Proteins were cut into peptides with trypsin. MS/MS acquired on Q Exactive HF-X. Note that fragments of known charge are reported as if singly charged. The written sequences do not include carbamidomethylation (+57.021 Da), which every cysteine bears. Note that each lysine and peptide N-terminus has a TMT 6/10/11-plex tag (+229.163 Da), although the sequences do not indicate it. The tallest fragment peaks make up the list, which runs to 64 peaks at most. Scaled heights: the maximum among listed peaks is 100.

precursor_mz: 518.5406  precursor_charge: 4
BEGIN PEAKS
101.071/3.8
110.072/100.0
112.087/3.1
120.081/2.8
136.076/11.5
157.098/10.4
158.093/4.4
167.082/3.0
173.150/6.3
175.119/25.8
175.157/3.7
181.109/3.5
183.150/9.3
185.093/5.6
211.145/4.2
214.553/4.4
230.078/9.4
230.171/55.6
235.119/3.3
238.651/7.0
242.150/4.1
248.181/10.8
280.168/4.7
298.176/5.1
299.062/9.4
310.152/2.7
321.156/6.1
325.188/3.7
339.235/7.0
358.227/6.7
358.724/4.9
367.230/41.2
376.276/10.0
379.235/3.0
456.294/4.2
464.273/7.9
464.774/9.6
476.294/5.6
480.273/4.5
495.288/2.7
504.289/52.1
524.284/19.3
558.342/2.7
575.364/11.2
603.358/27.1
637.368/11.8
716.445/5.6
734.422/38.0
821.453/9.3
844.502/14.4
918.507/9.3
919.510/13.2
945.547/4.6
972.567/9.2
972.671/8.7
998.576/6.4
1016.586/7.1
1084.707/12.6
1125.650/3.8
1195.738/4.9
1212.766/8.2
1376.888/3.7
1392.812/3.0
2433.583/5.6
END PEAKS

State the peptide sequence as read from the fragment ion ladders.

At charge 4+, a precursor m/z of 518.5406 gives a neutral mass of 2070.133 Da.

From a start of water plus a proton (19.018), the y ions read from the C-terminal end:
y1 175.119: +156.101 = R
y 524.284: +349.165 = an unassigned stretch
y 637.368: +113.084 = L/I
y 734.422: +97.054 = P
y 821.453: +87.031 = S
y 918.507: +97.054 = P
MH+ exceeds the last y ion by 1152.63, corresponding to an unassigned stretch

b series from the N-terminal end, starting value H+ (1.007):
b1 367.230: +366.223 = H with the terminal +229.16
b2 504.289: +137.059 = H
b3 603.358: +99.069 = V
b4 716.445: +113.087 = L/I
b5 844.502: +128.057 = Q
b6 945.547: +101.045 = T
b7 1016.586: +71.039 = A

Joining the ladders at b 1016.586 and y 918.507: 137.05 = H

So far the sequence reads HHVLQTAHPSPL[349.165]R, with masses in place of the unread parts. L stands for leucine or isoleucine, which have the same mass.

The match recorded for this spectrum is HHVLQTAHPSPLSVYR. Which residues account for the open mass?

349.165: SVY, 349.164 by calculation
Calculated mass 2070.133 Da; observed 2070.133 Da.

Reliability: 0.99
Assigned peaks:
101.071 → Imm-Q
110.072 → Imm-H
112.087 → Imm-R-NH3
136.076 → Imm-Y
157.098 → internal PS-CO
158.093 → y1-NH3
167.082 → internal PS-H2O
175.119 → y1
183.150 → internal PL-CO
185.093 → internal PS
211.145 → internal PL
230.171 → whole tag
235.119 → internal HP
242.150 → internal LQ
280.168 → internal SPL-H2O
298.176 → internal SPL
310.152 → internal TAH
321.156 → y2-NH3
339.235 → a1
358.724 → b4++
367.230 → b1
464.273 → b6-H2O++
476.294 → a2
504.289 → b2
524.284 → y4
575.364 → a3
603.358 → b3
637.368 → y5
716.445 → b4
734.422 → y6
821.453 → y7
844.502 → b5
918.507 → y8
945.547 → b6
998.576 → b7-H2O
1016.586 → b7